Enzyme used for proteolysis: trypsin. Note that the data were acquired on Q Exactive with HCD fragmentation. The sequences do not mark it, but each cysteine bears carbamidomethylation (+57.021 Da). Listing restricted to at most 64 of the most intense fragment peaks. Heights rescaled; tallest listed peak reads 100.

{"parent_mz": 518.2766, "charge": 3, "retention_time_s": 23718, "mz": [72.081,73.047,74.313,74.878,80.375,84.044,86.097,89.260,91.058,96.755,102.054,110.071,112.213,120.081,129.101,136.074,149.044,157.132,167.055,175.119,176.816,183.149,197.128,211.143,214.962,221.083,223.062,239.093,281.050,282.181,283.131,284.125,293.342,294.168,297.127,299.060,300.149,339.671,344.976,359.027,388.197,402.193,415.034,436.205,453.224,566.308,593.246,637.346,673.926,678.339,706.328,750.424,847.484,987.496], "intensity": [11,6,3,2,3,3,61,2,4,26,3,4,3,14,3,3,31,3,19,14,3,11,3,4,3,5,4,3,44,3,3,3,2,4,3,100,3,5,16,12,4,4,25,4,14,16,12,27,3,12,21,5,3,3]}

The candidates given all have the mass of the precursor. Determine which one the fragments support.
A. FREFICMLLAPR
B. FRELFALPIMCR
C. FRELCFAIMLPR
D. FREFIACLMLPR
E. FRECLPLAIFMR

Choose E, FRECLPLAIFMR. Ion types: b and y; matched: 1 for A, 1 for B, 3 for C, 1 for D and 11 for E.

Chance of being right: 99%
Peak assignments: 84.044 immonium E-H2O, 86.097 immonium L/I, 102.054 immonium E, 120.081 immonium F, 175.119 y1, 282.181 internal-PLA, 297.127 b4^2, 402.193 b6^2, 436.205 y3-NH3, 453.224 y3, 566.308 y4, 593.246 b4, 637.346 y5, 678.339 a5, 706.328 b5, 750.424 y6, 847.484 y7, 987.496 b8